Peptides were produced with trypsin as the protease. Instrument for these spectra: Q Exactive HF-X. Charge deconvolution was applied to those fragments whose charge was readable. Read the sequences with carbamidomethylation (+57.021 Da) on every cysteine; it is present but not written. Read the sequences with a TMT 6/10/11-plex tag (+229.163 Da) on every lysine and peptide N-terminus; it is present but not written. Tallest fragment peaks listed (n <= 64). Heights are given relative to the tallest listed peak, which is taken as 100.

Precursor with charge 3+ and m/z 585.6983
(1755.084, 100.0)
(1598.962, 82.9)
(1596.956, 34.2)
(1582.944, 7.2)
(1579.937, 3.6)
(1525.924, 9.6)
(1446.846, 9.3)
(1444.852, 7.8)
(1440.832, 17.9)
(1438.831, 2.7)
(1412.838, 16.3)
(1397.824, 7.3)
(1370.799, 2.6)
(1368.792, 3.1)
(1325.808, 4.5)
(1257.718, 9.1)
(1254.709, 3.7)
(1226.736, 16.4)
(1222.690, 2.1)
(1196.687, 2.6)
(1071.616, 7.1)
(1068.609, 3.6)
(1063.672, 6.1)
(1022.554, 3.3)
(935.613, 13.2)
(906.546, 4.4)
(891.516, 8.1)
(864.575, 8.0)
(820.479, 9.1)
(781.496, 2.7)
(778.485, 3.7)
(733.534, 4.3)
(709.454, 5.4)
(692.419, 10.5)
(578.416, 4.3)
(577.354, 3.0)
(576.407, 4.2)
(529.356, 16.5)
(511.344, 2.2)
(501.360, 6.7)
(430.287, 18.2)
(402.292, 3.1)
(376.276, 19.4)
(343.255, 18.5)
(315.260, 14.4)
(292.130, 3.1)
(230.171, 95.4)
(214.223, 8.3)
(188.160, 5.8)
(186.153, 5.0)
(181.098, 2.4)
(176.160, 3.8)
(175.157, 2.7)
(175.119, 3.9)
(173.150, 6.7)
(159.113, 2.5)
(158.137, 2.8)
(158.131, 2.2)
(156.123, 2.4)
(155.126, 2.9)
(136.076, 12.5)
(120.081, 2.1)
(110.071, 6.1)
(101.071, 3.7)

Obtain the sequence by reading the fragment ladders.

The precursor appears at m/z 585.6983 with charge 3+; its neutral mass is 1754.073 Da.

y-ion series, C-terminus onward, starting at 19.018 (water plus a proton):
y1 376.276: +357.258 = K(+229.16)
y2 733.534: +357.258 = K(+229.16)
y3 864.575: +131.041 = M
y4 935.613: +71.038 = A
y5 1063.672: +128.059 = Q
y6 1226.736: +163.064 = Y
y7 1325.808: +99.072 = V
y8 1412.838: +87.030 = S
Intact peptide (MH+) less the final y ion: 342.24 = L/I with the terminal +229.16

Stepping through the b ions from the N-terminus, beginning from a proton (1.007):
b1 343.255: +342.248 = L/I with the terminal +229.16
b2 430.287: +87.032 = S
b3 529.356: +99.069 = V
b4 692.419: +163.063 = Y
b5 820.479: +128.060 = Q
b6 891.516: +71.037 = A
b7 1022.554: +131.038 = M
Last b ion to MH+ minus water: 714.52 = tentatively K(+229.16) + K(+229.16)

LSVYQAMKK matches; calculated mass 1754.073 Da. Caveat: nothing in these steps tells L from I.

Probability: 99%
Peaks accounted for:
* 376.276 = y1
* 733.534 = y2
* 864.575 = y3
* 935.613 = y4
* 1063.672 = y5
* 1226.736 = y6
* 1325.808 = y7
* 1412.838 = y8
* 343.255 = b1
* 430.287 = b2
* 529.356 = b3
* 692.419 = b4
* 820.479 = b5
* 891.516 = b6
* 1022.554 = b7
* 511.344 = b3-H2O
* 315.260 = a1
* 402.292 = a2
* 501.360 = a3
* 1755.084 = parent
* 101.071 = immonium Q
* 136.076 = immonium Y
* 230.171 = cleaved tag